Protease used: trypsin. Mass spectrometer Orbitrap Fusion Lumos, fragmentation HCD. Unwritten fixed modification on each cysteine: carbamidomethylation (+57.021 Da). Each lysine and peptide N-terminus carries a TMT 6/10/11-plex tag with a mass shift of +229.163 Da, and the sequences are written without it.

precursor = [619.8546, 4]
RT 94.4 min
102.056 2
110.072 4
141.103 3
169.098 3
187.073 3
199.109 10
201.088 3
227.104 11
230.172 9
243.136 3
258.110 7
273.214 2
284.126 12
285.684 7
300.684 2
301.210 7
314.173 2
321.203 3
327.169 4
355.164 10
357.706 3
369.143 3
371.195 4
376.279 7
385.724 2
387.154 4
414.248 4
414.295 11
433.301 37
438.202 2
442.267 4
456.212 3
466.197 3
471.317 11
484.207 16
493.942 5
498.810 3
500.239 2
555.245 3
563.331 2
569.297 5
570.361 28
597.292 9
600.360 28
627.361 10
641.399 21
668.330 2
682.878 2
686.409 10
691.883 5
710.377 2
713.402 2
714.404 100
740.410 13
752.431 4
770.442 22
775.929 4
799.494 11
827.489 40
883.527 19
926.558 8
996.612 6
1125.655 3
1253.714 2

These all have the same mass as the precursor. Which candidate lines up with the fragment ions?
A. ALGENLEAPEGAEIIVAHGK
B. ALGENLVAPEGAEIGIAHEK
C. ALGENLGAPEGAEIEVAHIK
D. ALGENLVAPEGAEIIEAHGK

Choice D, ALGENLVAPEGAEIIEAHGK. b and y ions matched in the spectrum: 12 for A, 21 for B, 7 for C and 27 for D.

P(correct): 0.99
Annotated peaks: 102.056 [imm. E], 110.072 [imm. H], 141.103 [internal AP-CO], 169.098 [internal AP], 187.073 [internal GE], 199.109 [internal PE-CO], 201.088 [internal AE], 227.104 [internal PE], 230.172 [intact tag], 243.136 [internal EI], 258.110 [internal EGA], 273.214 [a1], 284.126 [internal PEG], 285.684 [y3(2+)], 301.210 [b1], 314.173 [internal AEI], 321.203 [y4(2+)], 355.164 [internal APEG], 371.195 [internal GAEI], 376.279 [y1], 385.724 [y5(2+)], 387.154 [internal EGAE], 414.295 [b2], 433.301 [y2], 442.267 [y6(2+)], 471.317 [b3], 484.207 [internal PEGAE], 493.942 [y12(3+)], 498.810 [y7(2+)], 563.331 [y8(2+)], 570.361 [y3], 597.292 [internal PEGAEI], 600.360 [b4], 627.361 [y10(2+)], 641.399 [y4], 682.878 [y11-H2O(2+)], 686.409 [a5], 691.883 [y11(2+)], 714.404 [b5], 740.410 [y12(2+)], 752.431 [y5-H2O], 770.442 [y5], 775.929 [y13(2+)], 799.494 [a6], 827.489 [b6], 883.527 [y6], 926.558 [b7], 996.612 [y7], 1125.655 [y8], 1253.714 [y10]